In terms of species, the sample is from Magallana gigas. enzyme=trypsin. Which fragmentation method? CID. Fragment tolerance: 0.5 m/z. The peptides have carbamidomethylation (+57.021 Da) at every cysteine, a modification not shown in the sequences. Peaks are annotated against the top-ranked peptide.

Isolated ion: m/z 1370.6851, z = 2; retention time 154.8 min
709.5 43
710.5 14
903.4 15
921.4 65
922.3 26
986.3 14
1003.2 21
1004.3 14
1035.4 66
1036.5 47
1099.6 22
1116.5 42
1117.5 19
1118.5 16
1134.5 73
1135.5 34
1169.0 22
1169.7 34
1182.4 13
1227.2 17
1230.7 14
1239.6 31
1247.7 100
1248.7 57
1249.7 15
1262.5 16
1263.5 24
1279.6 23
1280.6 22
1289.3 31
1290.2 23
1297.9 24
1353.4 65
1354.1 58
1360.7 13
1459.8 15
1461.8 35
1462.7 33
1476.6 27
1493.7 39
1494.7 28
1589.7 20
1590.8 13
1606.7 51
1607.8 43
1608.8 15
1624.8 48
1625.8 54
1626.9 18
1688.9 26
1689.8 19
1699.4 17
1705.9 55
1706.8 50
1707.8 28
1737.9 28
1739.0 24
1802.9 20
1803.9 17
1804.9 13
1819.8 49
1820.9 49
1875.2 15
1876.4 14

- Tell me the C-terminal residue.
  It is lysine (K).

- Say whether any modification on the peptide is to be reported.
  The answer is no.

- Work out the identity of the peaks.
  709.5 -> y6 | 921.4 -> y8 | 1035.4 -> y9 | 1134.5 -> y10 | 1247.7 -> y11 | 1360.7 -> y12 | 1461.8 -> y13 | 1624.8 -> y14 | 1737.9 -> y15 | 1169.0 -> y20^2 | 1116.5 -> b9 | 1279.6 -> b10 | 1493.7 -> b12 | 1606.7 -> b13 | 1705.9 -> b14 | 1819.8 -> b15 | 903.4 -> y8-H2O | 986.3 -> b8-NH3 | 1099.6 -> b9-NH3 | 1262.5 -> b10-NH3 | 1476.6 -> b12-NH3 | 1589.7 -> b13-NH3 | 1688.9 -> b14-NH3 | 1802.9 -> b15-NH3 | 710.5 -> y6 isotope | 922.3 -> y8 isotope | 1036.5 -> y9 isotope | 1135.5 -> y10 isotope | 1248.7 -> y11 isotope | 1280.6 -> b10 isotope | 1462.7 -> y13 isotope | 1494.7 -> b12 isotope | 1590.8 -> b13-NH3 isotope | 1607.8 -> b13 isotope | 1625.8 -> y14 isotope | 1689.8 -> b14-NH3 isotope | 1706.8 -> b14 isotope | 1739.0 -> y15 isotope | 1803.9 -> b15-NH3 isotope | 1820.9 -> b15 isotope

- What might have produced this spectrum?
  * CKDDVFTHLYTLIVNPDNSYVVK (0.99)

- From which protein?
  Calreticulin (CGI_10015917, K1Q4S7), residues 262 to 284 (not unique: other genes encoding it, 5).

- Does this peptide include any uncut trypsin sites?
  1, C-terminal to K2.

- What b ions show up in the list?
  b9, b10, b12, b13, b14 and b15.